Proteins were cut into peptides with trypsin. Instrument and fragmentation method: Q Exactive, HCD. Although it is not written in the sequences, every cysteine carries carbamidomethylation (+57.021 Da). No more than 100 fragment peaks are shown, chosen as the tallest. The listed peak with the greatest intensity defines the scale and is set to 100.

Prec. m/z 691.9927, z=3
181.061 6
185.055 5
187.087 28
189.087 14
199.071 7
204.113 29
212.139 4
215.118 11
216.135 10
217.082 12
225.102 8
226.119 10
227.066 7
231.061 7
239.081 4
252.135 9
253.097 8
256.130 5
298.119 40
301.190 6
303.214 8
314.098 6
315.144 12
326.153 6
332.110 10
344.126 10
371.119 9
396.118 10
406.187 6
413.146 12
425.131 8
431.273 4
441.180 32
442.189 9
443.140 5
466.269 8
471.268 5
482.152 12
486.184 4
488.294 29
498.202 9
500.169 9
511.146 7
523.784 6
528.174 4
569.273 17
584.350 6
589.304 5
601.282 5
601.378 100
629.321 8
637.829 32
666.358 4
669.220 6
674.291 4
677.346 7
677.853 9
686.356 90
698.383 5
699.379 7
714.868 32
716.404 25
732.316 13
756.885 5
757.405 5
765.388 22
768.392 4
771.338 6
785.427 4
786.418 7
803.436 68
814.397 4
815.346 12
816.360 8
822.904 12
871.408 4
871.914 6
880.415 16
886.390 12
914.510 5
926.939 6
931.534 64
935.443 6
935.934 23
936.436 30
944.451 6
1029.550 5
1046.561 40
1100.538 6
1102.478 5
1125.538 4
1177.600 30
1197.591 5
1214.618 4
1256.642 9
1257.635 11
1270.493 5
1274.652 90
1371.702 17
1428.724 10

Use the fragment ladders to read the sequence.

Charge 3+ and m/z 691.9927 put the neutral mass of the precursor at 2072.956 Da.

y series | from C-terminus | start H2O + H+ (19.018):
y2 303.214: +284.196 = possibly K + R (order not shown)
y3 431.273: +128.059 = Q
y4 488.294: +57.021 = G
y5 601.378: +113.084 = L/I
y6 716.404: +115.026 = D
y7 803.436: +87.032 = S
y8 931.534: +128.098 = K
y9 1046.561: +115.027 = D
y10 1177.600: +131.039 = M
y11 1274.652: +97.052 = P
y12 1371.702: +97.050 = P
y13 1428.724: +57.022 = G
Mass difference, last y ion to MH+: 645.24 = a stretch of undetermined residues

These singly charged ions give only part of the sequence: (645.24 Da)GPPMDKSDLGQ(284.196 Da). I and L are not distinguished.

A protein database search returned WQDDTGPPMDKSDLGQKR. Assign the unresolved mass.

645.24 Da is WQDDT, whose residues add up to 645.239.
284.196 Da is KR, whose residues add up to 284.196.
Calculated mass 2072.959 Da; observed 2072.956 Da.

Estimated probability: 0.99
Matched peaks: 601.378 y5, 686.356 y12++, 1274.652 y11, 803.436 y7, 931.534 y8, 298.119 b2-NH3, 1046.561 y9, 714.868 y13++, 441.180 internal PPMD, 637.829 y11++, 936.436 y17-NH3++ isotope, 1177.600 y10, 488.294 y4, 716.404 y6, 935.934 y17-NH3++, 765.388 y14++, 569.273 internal PPMDK, 1371.702 y12, 880.415 y16++, 189.087 internal DT-CO, 886.390 b16++, 217.082 internal DT, 413.146 b3-NH3, 315.144 b2, 822.904 y15++, 1257.635 y11-NH3, 1428.724 y13, 344.126 internal PMD, 216.135 internal KS, 332.110 internal DDT, 252.135 internal GPP, 677.853 y12-H2O++ isotope, 1256.642 y11-H2O, 303.214 y2, 466.269 y8++, 629.321 y11-NH3++, 786.418 y7-NH3, 231.061 internal DD, 199.071 internal DT-H2O, 699.379 y6-NH3, 677.346 y12-H2O++, 314.098 internal DDT-H2O, 523.784 y9++, 301.190 y5++, 584.350 y5-NH3, 935.443 y17-H2O++, 944.451 y17++, 871.914 y16-H2O++ isotope, 326.153 internal PPM, 914.510 y8-NH3, 471.268 y4-NH3, 256.130 internal TGP, 589.304 y10++, 785.427 y7-H2O, 814.397 y15-NH3++, 431.273 y3, 528.174 b4-NH3, 871.408 y16-H2O++